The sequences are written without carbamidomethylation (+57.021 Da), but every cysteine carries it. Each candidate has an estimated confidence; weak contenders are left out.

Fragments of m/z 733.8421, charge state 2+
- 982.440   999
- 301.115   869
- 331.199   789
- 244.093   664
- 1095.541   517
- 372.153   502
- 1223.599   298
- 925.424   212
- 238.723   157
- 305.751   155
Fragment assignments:
331.199  y3 +PSK
925.424  y9
982.440  y10 +G
1095.541  y11 +L
1223.599  y13 +GA
244.093  b2 +DQ
301.115  b3 +G
372.153  b4 +A
Top candidate: DQGALGGYSTADPSK
Conf.: 90%
PTMs: none | Chemical formula: C61H95N17O25 | Precursor error: +0.8 ppm | Intensity explained: 94% | Backbone bonds with an ion: 6 of 14 | Protein's organism: Hypsibius exemplaris | Measured neutral mass: 1465.670 Da | Order not shown by the fragments: D1-Q2, G7-D12, P13-K15

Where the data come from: Organisms in this study: Ramazzottius varieornatus and Hypsibius exemplaris. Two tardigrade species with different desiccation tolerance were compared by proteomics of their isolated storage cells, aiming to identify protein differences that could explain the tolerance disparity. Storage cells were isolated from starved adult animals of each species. Recorded for this sample: material: storage cells; treatment: starved 48 h. The digest was prepared with trypsin. Instrument used: Orbitrap Exploris 480. Fragmentation used: HCD.